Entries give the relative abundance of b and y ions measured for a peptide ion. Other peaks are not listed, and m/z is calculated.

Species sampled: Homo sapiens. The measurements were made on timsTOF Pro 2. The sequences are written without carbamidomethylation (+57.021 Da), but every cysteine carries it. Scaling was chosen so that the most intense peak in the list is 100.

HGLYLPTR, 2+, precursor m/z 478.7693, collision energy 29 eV
<308.172, 15> b3+
<373.219, 33> y3+
<471.235, 56> b4+
<486.303, 33> y4+
<584.319, 30> b5+
<649.367, 32> y5+
<762.451, 15> y6+
<782.420, 14> b7+
<819.472, 100> y7+

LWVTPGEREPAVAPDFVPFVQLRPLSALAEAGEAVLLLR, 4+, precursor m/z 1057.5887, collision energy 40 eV
<288.203, 36> y2+
<300.171, 17> b2+
<399.239, 32> b3+
<401.287, 60> y3+
<500.287, 9> b4+
<514.371, 9> y4+
<534.777, 34> b9++
<571.332, 19> y11++
<613.440, 22> y5+
<654.361, 19> b6+
<668.356, 100> b12++
<703.875, 50> b13++
<813.519, 23> y7+
<870.541, 22> y8+
<883.449, 41> b16++
<932.983, 26> b17++
<941.578, 25> y9+
<1010.599, 42> y19++
<1070.620, 25> y10+
<1133.668, 38> y21++
<1141.658, 9> y11+
<1182.194, 41> y22++
<1236.637, 9> b11+
<1335.706, 9> b12+
<1362.776, 9> y25++
<1406.743, 28> b13+
<1411.302, 42> y26++
<1412.811, 9> y14+
<1446.821, 22> y27++
<1487.303, 36> b27++

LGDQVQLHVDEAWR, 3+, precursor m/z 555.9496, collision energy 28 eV
<513.267, 100> b5+
<561.278, 20> y4+
<626.825, 89> y10++
<676.305, 85> y5+
<775.373, 20> y6+
<891.468, 38> b8+
<912.432, 62> y7+
<1153.575, 38> y9+
<1380.702, 80> y11+